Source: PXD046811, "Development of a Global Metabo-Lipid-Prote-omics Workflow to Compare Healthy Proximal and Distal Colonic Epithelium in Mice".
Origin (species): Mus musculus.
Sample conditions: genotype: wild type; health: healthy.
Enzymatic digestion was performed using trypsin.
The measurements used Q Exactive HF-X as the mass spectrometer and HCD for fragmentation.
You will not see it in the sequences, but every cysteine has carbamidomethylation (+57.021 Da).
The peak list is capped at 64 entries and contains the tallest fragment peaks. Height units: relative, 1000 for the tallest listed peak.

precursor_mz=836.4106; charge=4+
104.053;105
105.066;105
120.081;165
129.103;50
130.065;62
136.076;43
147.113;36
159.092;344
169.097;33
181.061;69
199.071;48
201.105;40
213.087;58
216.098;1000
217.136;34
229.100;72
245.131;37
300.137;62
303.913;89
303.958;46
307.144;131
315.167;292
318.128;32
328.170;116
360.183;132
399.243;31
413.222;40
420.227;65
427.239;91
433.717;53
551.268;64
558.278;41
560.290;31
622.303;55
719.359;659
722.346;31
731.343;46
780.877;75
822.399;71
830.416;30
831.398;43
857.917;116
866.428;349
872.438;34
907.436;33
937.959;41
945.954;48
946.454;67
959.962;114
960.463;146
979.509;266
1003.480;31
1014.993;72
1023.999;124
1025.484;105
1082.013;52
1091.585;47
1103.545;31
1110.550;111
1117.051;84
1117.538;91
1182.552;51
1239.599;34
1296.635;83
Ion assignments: 147.113 y1; 307.144 y2; 420.227 y3; 551.268 y4; 622.303 y5; 719.359 y6; 360.183 y6(2+); 866.428 y7; 433.717 y7(2+); 979.509 y8; 1110.550 y9; 1296.635 y10; 216.098 b2; 315.167 b3; 872.438 b8; 937.959 b18(2+); 1023.999 b20(2+); 1182.552 b22(2+); 129.103 y1-H2O; 1082.013 y19-NH3(2+); 199.071 b2-NH3; 1014.993 b20-H2O(2+); 169.097 PA internal; 201.105 PM-CO internal; 217.136 ML-CO internal; 229.100 PM internal; 245.131 ML internal; 300.137 PAM internal; 318.128 WM internal; 328.170 VPM internal; 413.222 PAML internal; 427.239 VPMV internal; 558.278 PMVVM internal; 104.053 immonium M; 120.081 immonium F; 159.092 immonium W
Possible identities:
* SQVPMVVMPHGGPHSSFVTAWMLFPAMLCK, near certain, 99%
Theoretical neutral mass: 3341.6044 Da | Matched intensity: 74% | Backbone bonds with an ion: 14 of 29 | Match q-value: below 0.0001 | Species: Mus musculus | Order taken from the database: S1-Q2, P4-M8, P9-V18, T19-A20